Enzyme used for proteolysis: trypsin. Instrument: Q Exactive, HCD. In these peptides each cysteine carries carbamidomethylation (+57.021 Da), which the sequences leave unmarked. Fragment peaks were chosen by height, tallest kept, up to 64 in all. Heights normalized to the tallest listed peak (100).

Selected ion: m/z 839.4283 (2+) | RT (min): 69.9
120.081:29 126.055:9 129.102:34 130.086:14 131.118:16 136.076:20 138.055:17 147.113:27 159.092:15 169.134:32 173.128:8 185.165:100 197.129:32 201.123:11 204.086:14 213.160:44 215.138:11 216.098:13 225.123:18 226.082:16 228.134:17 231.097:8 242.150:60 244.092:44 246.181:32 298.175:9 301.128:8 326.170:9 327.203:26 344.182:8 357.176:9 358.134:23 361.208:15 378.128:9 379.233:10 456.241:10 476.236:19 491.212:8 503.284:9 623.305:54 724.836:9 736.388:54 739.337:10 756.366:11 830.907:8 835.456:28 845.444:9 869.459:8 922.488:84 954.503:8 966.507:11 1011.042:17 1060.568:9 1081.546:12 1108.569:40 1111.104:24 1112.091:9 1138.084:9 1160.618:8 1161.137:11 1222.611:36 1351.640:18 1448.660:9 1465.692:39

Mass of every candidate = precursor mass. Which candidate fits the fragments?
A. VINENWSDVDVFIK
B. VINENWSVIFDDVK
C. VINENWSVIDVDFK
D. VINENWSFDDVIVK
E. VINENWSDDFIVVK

Option: B; peptide: VINENWSVIFDDVK.

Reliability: secure, 99%
Fragment annotation: 120.081 (imm(F)); 129.102 (y1-H2O); 130.086 (y1-NH3); 147.113 (y1); 159.092 (imm(W)); 185.165 (a2); 213.160 (b2); 216.098 (int. NE-CO); 226.082 (int. NE-H2O); 228.134 (int. IN); 244.092 (int. NE); 246.181 (y2); 301.128 (int. NW); 327.203 (b3); 344.182 (y3-NH3); 357.176 (int. INE); 358.134 (int. NEN); 361.208 (y3); 378.128 (int. FDD); 456.241 (b4); 476.236 (y4); 491.212 (int. IFDD); 623.305 (y5); 724.836 (y12-NH3 2+); 736.388 (y6); 739.337 (b6-NH3); 756.366 (b6); 830.907 (precursor-NH3 2+); 835.456 (y7); 922.488 (y8); 1108.569 (y9); 1222.611 (y10); 1448.660 (y12-NH3); 1465.692 (y12)